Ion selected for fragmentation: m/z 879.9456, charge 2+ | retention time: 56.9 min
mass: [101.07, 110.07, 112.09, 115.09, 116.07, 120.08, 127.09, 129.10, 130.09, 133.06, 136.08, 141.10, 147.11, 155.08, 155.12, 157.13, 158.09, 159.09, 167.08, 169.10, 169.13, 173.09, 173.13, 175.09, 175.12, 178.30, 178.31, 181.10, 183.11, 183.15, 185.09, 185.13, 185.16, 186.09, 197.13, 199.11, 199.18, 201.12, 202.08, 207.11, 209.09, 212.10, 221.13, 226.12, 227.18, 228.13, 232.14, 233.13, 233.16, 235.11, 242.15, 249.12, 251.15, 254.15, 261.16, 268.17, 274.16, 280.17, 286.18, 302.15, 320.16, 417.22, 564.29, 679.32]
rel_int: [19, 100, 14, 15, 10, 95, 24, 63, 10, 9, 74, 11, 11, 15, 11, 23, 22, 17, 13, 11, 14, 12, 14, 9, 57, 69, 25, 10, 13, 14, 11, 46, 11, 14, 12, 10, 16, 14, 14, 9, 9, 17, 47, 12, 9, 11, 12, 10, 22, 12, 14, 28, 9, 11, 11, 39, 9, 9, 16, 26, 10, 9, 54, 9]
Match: IATFILNSGYDFGQGR, 90%
PTMs: none; Chemical formula: C80H119N21O24; Theoretical neutral mass: 1757.8737 Da; Precursor error: +1.7 ppm; Matched intensity: 38%; Backbone bonds with an ion: 7 of 15; From protein: ATP synthase subunit gamma (O3P69_007972, A0AAW0T0H7)
Annotated peaks: 120.08 -> imm F, 136.08 -> imm Y, 175.12 -> y1, 564.29 -> y5, 185.13 -> b2, 268.17 -> b3-H2O, 302.15 -> int ATF-H2O, 157.13 -> a2, 158.09 -> y1-NH3, 101.07 -> imm Q, 286.18 -> b3, 112.09 -> imm R-NH3, 232.14 -> y2, 320.16 -> int ATF, 679.32 -> y6, 417.22 -> y4

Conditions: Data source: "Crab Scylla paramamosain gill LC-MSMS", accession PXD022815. Derived from Scylla paramamosain. The enzyme used for digestion was trypsin. The mass spectrometer used was Orbitrap Fusion Lumos, with HCD as the fragmentation method.